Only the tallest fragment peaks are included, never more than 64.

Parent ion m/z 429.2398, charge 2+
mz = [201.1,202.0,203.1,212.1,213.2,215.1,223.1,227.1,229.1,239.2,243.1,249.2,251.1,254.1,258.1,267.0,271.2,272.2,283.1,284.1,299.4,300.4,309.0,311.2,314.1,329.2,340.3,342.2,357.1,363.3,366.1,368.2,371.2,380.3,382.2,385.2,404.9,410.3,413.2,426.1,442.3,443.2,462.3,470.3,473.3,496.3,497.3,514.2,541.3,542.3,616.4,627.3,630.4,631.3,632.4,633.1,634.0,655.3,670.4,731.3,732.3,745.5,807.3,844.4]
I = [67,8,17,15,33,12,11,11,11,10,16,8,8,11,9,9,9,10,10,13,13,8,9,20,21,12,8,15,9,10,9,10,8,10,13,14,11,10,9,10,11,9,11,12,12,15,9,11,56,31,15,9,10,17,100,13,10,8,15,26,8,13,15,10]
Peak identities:
| m/z | ion |
|---|---|
| 203.1 | y2 +AL |
| 213.2 | b2 +VI |
| 342.2 | b3 +E |
| 413.2 | b4 +A |
| 470.3 | b5 +G |
| 541.3 | b6 +A |
| 655.3 | b7 +N |
| 314.1 | a3 |
Possible identities: {"VIEAGANAL": "80%"}

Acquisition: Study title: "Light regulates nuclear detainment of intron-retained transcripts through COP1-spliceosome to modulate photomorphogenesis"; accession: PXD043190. Sampled organism(s): Arabidopsis thaliana. Experimental condition: genotype: DCS5 overexpression (YFP tag); treatment: immunoprecipitation bait DCS5 (YFP tag). Proteins were digested with trypsin. Acquisition details: instrument Orbitrap Fusion, fragmentation HCD. Fragment masses are of low resolution, good to about 0.5 m/z.